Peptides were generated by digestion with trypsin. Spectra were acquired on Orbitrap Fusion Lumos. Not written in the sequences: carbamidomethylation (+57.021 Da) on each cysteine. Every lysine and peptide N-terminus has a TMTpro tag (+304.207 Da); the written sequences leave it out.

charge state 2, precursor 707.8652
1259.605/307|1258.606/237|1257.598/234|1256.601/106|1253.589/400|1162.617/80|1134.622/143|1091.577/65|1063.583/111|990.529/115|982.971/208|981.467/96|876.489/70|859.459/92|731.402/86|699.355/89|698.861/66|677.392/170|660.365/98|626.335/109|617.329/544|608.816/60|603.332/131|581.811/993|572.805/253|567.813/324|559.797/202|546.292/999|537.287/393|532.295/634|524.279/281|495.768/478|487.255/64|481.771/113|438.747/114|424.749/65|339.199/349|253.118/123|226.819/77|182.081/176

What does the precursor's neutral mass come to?
1413.716 Da, calculated as (m/z − 1.00728) × 2.

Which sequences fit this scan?
RTDAQNTAAY
Assignment confidence: 0.99

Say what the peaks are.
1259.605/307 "none"|1258.606/237 "none"|1257.598/234 "none"|1256.601/106 "none"|1253.589/400 "none"|1162.617/80 "b8"|1134.622/143 "a8"|1091.577/65 "b7"|1063.583/111 "a7"|990.529/115 "b6"|982.971/208 "none"|981.467/96 "none"|876.489/70 "b5"|859.459/92 "b5-NH3"|731.402/86 "b4-NH3"|699.355/89 "parent-NH3^2"|698.861/66 "parent-H2O^2"|677.392/170 "b3"|660.365/98 "b3-NH3"|626.335/109 "none"|617.329/544 "b9^2"|608.816/60 "b9-NH3^2"|603.332/131 "none"|581.811/993 "b8^2"|572.805/253 "b8-H2O^2"|567.813/324 "none"|559.797/202 "none"|546.292/999 "b7^2"|537.287/393 "b7-H2O^2"|532.295/634 "none"|524.279/281 "none"|495.768/478 "b6^2"|487.255/64 "b6-NH3^2"|481.771/113 "none"|438.747/114 "b5^2"|424.749/65 "none"|339.199/349 "none"|253.118/123 "y2"|226.819/77 "none"|182.081/176 "y1"

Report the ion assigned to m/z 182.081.
The ion observed at m/z 182.081 is y1. It represents the last residue (Y), charge 1+.

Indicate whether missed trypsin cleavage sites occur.
Yes; the enzyme missed 1, after R1.

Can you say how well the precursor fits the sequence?
The deviation from the calculated m/z of 707.8659 is -1.0 ppm.

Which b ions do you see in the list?
b3, b5, b6, b7, b8 and b9.